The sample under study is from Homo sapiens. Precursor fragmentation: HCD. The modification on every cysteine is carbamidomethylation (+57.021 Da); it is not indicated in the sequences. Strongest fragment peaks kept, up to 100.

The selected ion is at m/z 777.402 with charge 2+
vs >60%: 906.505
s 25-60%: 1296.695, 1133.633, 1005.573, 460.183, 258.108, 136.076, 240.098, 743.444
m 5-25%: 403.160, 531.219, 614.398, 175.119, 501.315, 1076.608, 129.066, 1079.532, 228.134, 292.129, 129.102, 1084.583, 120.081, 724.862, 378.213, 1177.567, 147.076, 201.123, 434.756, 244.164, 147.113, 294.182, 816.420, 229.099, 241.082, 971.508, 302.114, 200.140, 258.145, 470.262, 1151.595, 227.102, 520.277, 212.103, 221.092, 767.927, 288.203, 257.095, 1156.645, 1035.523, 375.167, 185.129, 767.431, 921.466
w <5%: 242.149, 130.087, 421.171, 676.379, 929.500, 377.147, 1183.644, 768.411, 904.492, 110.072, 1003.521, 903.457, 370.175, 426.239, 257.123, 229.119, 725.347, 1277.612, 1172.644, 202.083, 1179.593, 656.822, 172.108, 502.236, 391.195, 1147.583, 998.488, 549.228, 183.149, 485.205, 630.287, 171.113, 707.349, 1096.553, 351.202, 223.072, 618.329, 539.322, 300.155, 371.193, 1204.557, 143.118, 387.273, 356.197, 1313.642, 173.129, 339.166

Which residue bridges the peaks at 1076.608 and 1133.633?
A residue mass of 57.021, that of glycine (G), matches the observed gap of 57.025.

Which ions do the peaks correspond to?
{"175.119": "y1 +R", "288.203": "y2 +L", "387.273": "y3 +V", "501.315": "y4 +N", "614.398": "y5 +I", "743.444": "y6 +E", "906.505": "y7 +Y", "1005.573": "y8 +V", "1076.608": "y9 +A", "1133.633": "y10 +G", "1296.695": "y11 +Y", "258.108": "b2 +EQ", "421.171": "b3 +Y", "549.228": "b5 +GA", "240.098": "b2-H2O", "241.082": "b2-NH3", "403.160": "b3-H2O", "460.183": "b4-H2O", "531.219": "b5-H2O", "630.287": "b6-H2O", "129.066": "int GA", "143.118": "int AV-CO", "171.113": "int AV", "200.140": "int IN-CO", "221.092": "int YG", "228.134": "int IN", "292.129": "int QY", "391.195": "int YGAV", "136.076": "immonium Y"}

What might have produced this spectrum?
EQYGAVYEINVLR
Probability: 99%

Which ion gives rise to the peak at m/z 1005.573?
m/z 1005.573: y8, the last 8 residues (VYEINVLR), charge 1+.

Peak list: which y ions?
y1, y2, y3, y4, y5, y6, y7, y8, y9, y10 and y11.